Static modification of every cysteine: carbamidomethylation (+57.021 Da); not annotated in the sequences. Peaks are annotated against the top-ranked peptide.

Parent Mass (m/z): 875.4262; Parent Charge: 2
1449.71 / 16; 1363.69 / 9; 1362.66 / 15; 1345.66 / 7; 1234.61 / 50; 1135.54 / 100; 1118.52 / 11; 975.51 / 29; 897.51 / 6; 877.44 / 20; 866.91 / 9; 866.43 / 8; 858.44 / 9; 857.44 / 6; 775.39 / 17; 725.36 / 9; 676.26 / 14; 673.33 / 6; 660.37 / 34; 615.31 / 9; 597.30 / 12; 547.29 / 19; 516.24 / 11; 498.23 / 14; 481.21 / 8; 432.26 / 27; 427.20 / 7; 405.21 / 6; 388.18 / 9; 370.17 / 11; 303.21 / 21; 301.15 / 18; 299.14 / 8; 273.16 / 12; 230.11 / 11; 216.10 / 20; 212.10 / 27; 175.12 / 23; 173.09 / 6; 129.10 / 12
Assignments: 175.12 is y1 | 303.21 is y2 | 432.26 is y3 | 547.29 is y4 | 660.37 is y5 | 775.39 is y6 | 975.51 is y8 | 1135.54 is y9 | 1234.61 is y10 | 1362.66 is y11 | 1449.71 is y12 | 725.36 is y12 2+ | 173.09 is b2 | 230.11 is b3 | 301.15 is b4 | 388.18 is b5 | 516.24 is b6 | 615.31 is b7 | 858.44 is y7-H2O | 1118.52 is y9-NH3 | 212.10 is b3-H2O | 370.17 is b5-H2O | 498.23 is b6-H2O | 597.30 is b7-H2O | 273.16 is a4 | 866.43 is precursor-H2O 2+ | 866.91 is precursor-NH3 2+ | 216.10 is internal SQ
Ranked matches: {"ATGASQVCVTDIDEKR": "99%"}
Theoretical neutral mass: 1748.8363 Da
Precursor error: +0.9 ppm
Bond coverage: 13 of 15

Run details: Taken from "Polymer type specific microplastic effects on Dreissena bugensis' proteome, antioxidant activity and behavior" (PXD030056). Species of origin: Dreissena rostriformis bugensis. Conditions of this sample: material: digestive gland. Protein cleavage by trypsin. MS used: Q Exactive HF-X.